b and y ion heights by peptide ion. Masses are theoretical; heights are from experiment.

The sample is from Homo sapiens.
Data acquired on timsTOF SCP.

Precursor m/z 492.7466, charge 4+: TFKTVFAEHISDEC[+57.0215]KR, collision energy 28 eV
> {232.126, 187} = y3 2+
> {296.647, 316} = y4 2+
> {303.214, 586} = y2
> {354.161, 205} = y5 2+
> {377.218, 251} = b3
> {397.677, 277} = y6 2+
> {398.224, 137} = b7 2+
> {454.219, 219} = y7 2+
> {463.245, 291} = y3
> {478.266, 133} = b4
> {522.748, 999} = y8 2+
> {531.274, 165} = b9 2+
> {577.334, 79} = b5
> {587.269, 223} = y9 2+
> {592.287, 169} = y4
> {622.788, 129} = y10 2+
> {688.846, 172} = b12 2+
> {696.322, 352} = y11 2+
> {707.314, 266} = y5
> {724.403, 93} = b6
> {745.856, 363} = y12 2+
> {794.346, 399} = y6
> {795.440, 32} = b7
> {796.380, 212} = y13 2+
> {833.383, 32} = b14 2+
> {907.430, 183} = y7
> {1044.489, 122} = y8

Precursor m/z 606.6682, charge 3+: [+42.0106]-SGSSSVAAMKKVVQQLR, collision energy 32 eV
> {274.103, 545} = b3
> {435.780, 182} = y7 2+
> {448.167, 636} = b5
> {544.320, 91} = y4
> {565.347, 572} = y9 2+
> {618.273, 100} = b7
> {636.384, 463} = y11 2+
> {643.389, 182} = y5
> {685.919, 363} = y12 2+
> {729.435, 636} = y13 2+
> {742.457, 999} = y6
> {772.951, 772} = y14 2+
> {816.467, 254} = y15 2+
> {844.977, 300} = y16 2+
> {870.552, 100} = y7
> {1076.541, 481} = b11

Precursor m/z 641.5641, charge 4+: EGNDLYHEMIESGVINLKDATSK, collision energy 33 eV
> {335.193, 247} = y3
> {381.721, 999} = y7 2+
> {406.230, 173} = y4
> {438.743, 302} = y8 2+
> {495.285, 623} = y9 2+
> {521.257, 55} = y5
> {544.819, 265} = y10 2+
> {573.330, 345} = y11 2+
> {616.846, 247} = y12 2+
> {649.352, 123} = y6
> {681.367, 481} = y13 2+
> {737.909, 395} = y14 2+
> {762.436, 345} = y7
> {829.348, 160} = b7
> {876.479, 197} = y8
> {957.949, 222} = b17 2+
> {989.563, 413} = y9
> {1088.631, 265} = y10
> {1089.431, 136} = b9
> {1232.684, 148} = y12

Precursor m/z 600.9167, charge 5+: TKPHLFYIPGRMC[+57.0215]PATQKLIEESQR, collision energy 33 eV
> {362.711, 850} = b6 2+
> {390.210, 495} = y3
> {444.242, 694} = b7 2+
> {464.262, 248} = b4
> {501.783, 801} = y8 2+
> {519.252, 438} = y4
> {577.346, 405} = b5
> {648.295, 999} = y5
> {700.381, 446} = y12 2+
> {724.414, 619} = b6
> {761.379, 784} = y6
> {849.934, 570} = b14 2+
> {874.463, 413} = y7
> {887.477, 149} = b7
> {935.976, 842} = b16 2+
> {1000.561, 371} = b8
> {1001.004, 421} = y17 2+
> {1002.558, 264} = y8
> {1120.595, 83} = b19 2+

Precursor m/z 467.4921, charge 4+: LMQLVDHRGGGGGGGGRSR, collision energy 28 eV
> {262.151, 635} = y2
> {373.190, 514} = b3
> {409.205, 507} = y10 2+
> {437.716, 999} = y11 2+
> {486.274, 171} = b4
> {497.269, 78} = b8 2+
> {515.766, 678} = y12 2+
> {532.295, 421} = y5
> {554.290, 143} = b10 2+
> {584.296, 578} = y13 2+
> {589.316, 321} = y6
> {641.809, 442} = y14 2+
> {691.343, 535} = y15 2+
> {700.370, 428} = b6
> {747.885, 421} = y16 2+
> {803.405, 207} = b17 2+
> {874.424, 64} = y11